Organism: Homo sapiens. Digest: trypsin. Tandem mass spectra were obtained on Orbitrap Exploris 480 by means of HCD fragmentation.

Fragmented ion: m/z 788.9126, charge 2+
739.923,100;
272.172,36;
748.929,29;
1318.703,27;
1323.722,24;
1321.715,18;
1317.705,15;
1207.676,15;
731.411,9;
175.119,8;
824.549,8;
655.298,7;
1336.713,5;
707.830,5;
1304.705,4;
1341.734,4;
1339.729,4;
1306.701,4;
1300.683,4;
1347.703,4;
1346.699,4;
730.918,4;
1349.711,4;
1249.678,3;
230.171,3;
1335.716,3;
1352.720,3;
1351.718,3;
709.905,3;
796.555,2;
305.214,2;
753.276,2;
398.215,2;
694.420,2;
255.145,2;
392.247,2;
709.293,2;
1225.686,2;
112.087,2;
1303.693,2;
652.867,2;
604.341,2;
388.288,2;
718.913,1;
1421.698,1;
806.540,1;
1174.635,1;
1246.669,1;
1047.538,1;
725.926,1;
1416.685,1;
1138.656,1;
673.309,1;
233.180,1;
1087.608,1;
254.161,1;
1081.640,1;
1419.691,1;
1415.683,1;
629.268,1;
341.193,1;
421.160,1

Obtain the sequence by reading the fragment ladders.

For the precursor at m/z 788.9126 in charge state 2+, the neutral mass is 1575.811 Da.

From the C-terminus, the y series, with water plus one proton (19.018) as its origin:
y1 175.119: +156.101 = R
y2 272.172: +97.053 = P
y? 753.276: +481.104 = a gap of unknown composition
How far from the last y ion to MH+? 823.54 = a gap that fits K(+304.21) + S, after taking off the terminal +304.21 (order open)

Start at 1.007 (a proton) and follow the b series from the N-terminus:
b1 392.247: +391.240 = S with the terminal +304.21
b2 824.549: +432.302 = K(+304.21)
b4 1081.640: +257.091 = a gap that fits C(+57.02) + P, or E + Q (order open)
b5 1138.656: +57.016 = G
MH+ minus water minus the last b ion: 420.15 = a gap of unknown composition

The complement of y 272.172 lies 167.00 from b 1138.656: S(+79.97)

What the steps support is (+304.21)-SK(+304.21)<gap 257.091>GS(+79.97)PR; they leave the rest open.

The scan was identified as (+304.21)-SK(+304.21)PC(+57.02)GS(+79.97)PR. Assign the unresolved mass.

- PC(+57.02): calculated 257.083, observed 257.091
Peptide mass: 1575.809 Da (calculated).

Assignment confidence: 0.99
Fragment matches:
imm. R-NH3: 112.087
y1: 175.119
y2-H2O: 254.161
y2-NH3: 255.145
y2: 272.172
tag ion: 305.214
y3-H3PO4: 341.193
b1: 392.247
y4-H3PO4: 398.215
y3-H2O: 421.160
b6-H3PO4^2: 604.341
b7-H3PO4^2: 652.867
y6-H3PO4: 655.298
prec-H3PO4^2: 739.923
y6: 753.276
a2: 796.555
b2-H2O: 806.540
b2: 824.549
b4: 1081.640
y7-H3PO4: 1087.608
b5: 1138.656
b6-H3PO4: 1207.676